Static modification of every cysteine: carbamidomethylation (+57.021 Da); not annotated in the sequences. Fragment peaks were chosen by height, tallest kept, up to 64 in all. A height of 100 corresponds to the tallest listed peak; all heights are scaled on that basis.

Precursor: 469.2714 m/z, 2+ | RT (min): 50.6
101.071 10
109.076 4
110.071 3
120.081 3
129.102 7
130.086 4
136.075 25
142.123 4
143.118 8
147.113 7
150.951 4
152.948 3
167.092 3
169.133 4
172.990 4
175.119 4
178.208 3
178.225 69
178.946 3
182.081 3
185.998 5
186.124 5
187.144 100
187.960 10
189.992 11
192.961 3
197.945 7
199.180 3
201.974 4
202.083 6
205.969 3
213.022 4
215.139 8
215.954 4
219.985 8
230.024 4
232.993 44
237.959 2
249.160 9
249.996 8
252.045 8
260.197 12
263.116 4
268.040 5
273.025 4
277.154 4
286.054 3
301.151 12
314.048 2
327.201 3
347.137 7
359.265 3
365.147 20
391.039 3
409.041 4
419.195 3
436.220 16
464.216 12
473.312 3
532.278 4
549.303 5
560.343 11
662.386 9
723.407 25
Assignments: y_1 147.113, y_2 260.197, y_3 359.265, y_4 473.312, y_5 560.343, y_6 723.407, b_2 215.139, y_1-H2O 129.102, y_1-NH3 130.086, a_2 187.144, int SNV 301.151, int NVL 327.201, int YSN-H2O 347.137, int YSN 365.147, int YSNV 464.216, Y immonium 136.075
Peptide matches:
1) TLYSNVLK	0.99
Modified residues: none
Molecular formula: C43H72N10O13
Share of listed intensity explained: 43%
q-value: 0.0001
Order not shown by the fragments: T1-L2

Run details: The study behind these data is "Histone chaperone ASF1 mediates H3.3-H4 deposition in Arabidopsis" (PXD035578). Sample from Arabidopsis thaliana. The protease used was trypsin. Fragmentation technique: HCD.